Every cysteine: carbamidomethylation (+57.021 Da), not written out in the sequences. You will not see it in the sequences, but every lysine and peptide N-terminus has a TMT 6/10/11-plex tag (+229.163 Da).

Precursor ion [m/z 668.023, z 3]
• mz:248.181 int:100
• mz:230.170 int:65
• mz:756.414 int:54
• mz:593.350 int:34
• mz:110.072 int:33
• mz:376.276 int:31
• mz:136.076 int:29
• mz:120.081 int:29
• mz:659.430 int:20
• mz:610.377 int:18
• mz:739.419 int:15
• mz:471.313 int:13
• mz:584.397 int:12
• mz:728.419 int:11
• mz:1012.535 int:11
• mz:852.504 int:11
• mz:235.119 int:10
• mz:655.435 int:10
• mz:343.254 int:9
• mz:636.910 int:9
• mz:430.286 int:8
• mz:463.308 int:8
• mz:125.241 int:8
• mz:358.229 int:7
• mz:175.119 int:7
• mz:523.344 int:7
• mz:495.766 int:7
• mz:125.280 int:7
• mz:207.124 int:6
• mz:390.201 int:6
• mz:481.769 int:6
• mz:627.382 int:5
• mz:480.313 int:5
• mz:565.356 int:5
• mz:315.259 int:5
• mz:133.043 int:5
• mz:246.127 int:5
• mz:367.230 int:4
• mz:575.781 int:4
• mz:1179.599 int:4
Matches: {"LSYYPHCLESFK": "almost certain, 99%"}
PTMs: only the fixed ones | Intensity explained: 63% | Bond coverage: 10 of 11 | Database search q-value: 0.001 | Taxon: Gadus morhua | Measured neutral mass: 2001.047 Da | Residues whose order the peaks leave open: P5-H6
Peaks accounted for:
* 110.072 = imm(H)
* 120.081 = imm(F)
* 133.043 = imm(C(cam))
* 136.076 = imm(Y)
* 207.124 = internal PH-CO
* 230.170 = intact tag
* 235.119 = internal PH
* 315.259 = a1+
* 343.254 = b1+
* 376.276 = y1+
* 430.286 = b2+
* 495.766 = b6++
* 523.344 = y2+
* 565.356 = a3+
* 575.781 = b7++
* 593.350 = b3+
* 610.377 = y3+
* 728.419 = a4+
* 739.419 = y4+
* 756.414 = b4+
* 852.504 = y5+
* 1012.535 = y6+

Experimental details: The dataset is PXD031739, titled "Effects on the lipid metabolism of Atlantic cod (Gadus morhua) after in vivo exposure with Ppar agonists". The sample is from Gadus morhua. Liver lysed in urea, trypsin digested, TMT 10-plex labelled, high-pH reversed-phase fractionated into 8 fractions, 2-hour nano-LC gradient, Q Exactive HF. Conditions of this sample: material: liver. For digestion, trypsin was used. The method of fragmentation was HCD.